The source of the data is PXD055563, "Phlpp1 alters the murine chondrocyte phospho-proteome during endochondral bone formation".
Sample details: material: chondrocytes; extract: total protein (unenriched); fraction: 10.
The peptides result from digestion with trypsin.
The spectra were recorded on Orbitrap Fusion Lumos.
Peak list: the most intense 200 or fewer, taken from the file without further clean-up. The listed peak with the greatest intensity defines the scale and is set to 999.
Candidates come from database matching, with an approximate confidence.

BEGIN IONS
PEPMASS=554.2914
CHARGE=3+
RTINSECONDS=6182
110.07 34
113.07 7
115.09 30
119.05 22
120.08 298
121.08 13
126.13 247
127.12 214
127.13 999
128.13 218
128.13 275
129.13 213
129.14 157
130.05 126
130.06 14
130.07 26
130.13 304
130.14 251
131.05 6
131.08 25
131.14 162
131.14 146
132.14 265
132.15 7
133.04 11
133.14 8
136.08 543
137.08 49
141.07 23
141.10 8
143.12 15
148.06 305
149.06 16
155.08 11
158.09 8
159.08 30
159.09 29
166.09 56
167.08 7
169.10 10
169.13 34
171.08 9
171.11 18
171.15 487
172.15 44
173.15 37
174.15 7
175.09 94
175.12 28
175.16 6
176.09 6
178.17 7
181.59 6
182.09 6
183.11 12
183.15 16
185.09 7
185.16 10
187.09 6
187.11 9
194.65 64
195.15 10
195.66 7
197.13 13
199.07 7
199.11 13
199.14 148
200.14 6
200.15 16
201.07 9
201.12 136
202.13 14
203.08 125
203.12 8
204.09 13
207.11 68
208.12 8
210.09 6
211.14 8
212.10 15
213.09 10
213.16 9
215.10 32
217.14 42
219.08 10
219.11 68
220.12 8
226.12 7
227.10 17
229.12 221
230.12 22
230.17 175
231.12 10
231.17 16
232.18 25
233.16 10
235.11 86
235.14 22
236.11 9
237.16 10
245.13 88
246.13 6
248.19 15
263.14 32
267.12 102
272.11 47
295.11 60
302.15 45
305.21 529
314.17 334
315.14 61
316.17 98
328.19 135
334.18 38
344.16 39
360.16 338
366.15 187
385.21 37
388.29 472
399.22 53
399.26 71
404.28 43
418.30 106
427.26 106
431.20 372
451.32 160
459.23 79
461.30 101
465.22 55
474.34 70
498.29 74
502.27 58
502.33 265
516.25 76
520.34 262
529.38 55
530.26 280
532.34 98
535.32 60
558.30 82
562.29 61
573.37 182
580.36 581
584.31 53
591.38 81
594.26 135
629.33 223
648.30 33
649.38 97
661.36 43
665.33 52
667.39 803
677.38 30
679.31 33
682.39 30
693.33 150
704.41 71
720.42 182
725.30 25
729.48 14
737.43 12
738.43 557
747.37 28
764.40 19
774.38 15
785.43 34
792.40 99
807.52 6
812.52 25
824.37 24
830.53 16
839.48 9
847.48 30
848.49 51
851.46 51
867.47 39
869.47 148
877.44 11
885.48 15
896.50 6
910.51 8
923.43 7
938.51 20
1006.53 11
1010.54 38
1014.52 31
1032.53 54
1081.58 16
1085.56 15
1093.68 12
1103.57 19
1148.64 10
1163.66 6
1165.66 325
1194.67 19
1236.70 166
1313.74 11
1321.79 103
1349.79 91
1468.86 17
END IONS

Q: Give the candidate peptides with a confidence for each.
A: {"VVDLMAYMASK(+304.21)E": "99%"}

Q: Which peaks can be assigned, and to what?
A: 127.13 (reporter ion), 667.39 (y(3)), 580.36 (y(2)), 738.43 (y(4)), 136.08 (imm Y), 305.21 (intact tag), 171.15 (a(2)), 431.20 (int. DLMA), 360.16 (int. DLM), 314.17 (b(3)), 148.06 (y(1)), 130.13 (reporter ion), 128.13 (reporter ion), 132.14 (reporter ion), 130.14 (reporter ion), 126.13 (reporter ion), 629.33 (b(6)), 128.13 (reporter ion), 127.12 (reporter ion), 129.13 (reporter ion), 366.15 (int. MAY), 573.37 (int. ASK(+304.21)-H2O), 720.42 (y(4)-H2O), 131.14 (reporter ion), 129.14 (reporter ion), 869.47 (y(5)), 199.14 (b(2)), 131.14 (reporter ion), 328.19 (int. VDL), 130.05 (y(1)-H2O), 427.26 (b(4)), 792.40 (b(7)), 316.17 (int. LMA), 649.38 (y(3)-H2O), 558.30 (b(5)), 591.38 (int. ASK(+304.21)), 459.23 (int. VDLM), 399.26 (a(4)), 1032.53 (y(6)), 851.46 (y(5)-H2O), 137.08 (imm Y isotope), 172.15 (a(2) isotope), 1014.52 (y(6)-H2O), 1103.57 (y(7)), 764.40 (a(7)), 149.06 (y(1) isotope), 200.15 (b(2) isotope), 774.38 (b(7)-H2O), 1085.56 (y(7)-H2O), 133.14 (reporter ion), 923.43 (b(8)), 132.15 (reporter ion)

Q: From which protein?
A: Glyceraldehyde-3-phosphate dehydrogenase (Gapdh, P16858), residues 322 to 333 (shared; other genes: 3).

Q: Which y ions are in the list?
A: y1, y2, y3, y4, y5, y6 and y7.

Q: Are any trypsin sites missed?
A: Yes, 1; the enzyme did not cut after K11.